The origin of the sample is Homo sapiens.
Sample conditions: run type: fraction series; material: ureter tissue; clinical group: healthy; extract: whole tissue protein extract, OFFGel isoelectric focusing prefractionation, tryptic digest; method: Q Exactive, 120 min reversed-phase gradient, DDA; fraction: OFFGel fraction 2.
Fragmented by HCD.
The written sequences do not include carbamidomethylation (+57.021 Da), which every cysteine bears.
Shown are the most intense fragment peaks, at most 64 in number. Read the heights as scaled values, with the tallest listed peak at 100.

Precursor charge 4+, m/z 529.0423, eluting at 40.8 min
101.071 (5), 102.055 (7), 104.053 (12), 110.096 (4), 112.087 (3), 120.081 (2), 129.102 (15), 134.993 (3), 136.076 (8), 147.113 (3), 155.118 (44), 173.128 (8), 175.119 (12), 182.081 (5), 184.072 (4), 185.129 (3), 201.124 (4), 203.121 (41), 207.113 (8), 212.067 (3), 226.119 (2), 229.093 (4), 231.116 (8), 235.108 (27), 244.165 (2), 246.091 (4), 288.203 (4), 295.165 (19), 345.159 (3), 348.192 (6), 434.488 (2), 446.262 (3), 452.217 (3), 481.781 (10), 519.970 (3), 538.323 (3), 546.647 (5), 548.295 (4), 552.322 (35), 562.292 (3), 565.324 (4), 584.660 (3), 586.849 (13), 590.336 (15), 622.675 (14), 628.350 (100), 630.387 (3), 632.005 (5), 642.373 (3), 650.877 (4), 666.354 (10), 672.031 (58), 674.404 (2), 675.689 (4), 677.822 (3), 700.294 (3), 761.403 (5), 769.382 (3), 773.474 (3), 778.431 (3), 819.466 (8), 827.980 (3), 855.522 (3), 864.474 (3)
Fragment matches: {"175.119": "y1", "565.324": "y4", "778.431": "y6", "446.262": "y7^2", "481.781": "y8^2", "538.323": "y9^2", "586.849": "y10^2", "650.877": "y11^2", "519.970": "y13^3", "827.980": "y14^2", "552.322": "y14^3", "590.336": "y15^3", "628.350": "y16^3", "672.031": "y17^3", "231.116": "b2", "345.159": "b3", "548.295": "y4-NH3", "761.403": "y6-NH3", "819.466": "y14-NH3^2", "203.121": "a2", "185.129": "internal LA", "207.113": "internal AY-CO", "226.119": "internal QP", "229.093": "internal NN", "235.108": "internal AY", "246.091": "internal MN", "101.071": "immonium Q", "104.053": "immonium M", "112.087": "immonium R-NH3", "136.076": "immonium Y"}
Best hit: VMNNPTRQPLALNVAYRR (high, 99%)
Modified residues: none; Explained intensity: 66%; Protein match: Interleukin enhancer-binding factor 2 (ILF2, Q12905); Protein positions: 253-270; Species: Homo sapiens; Precursor neutral mass: 2112.140 Da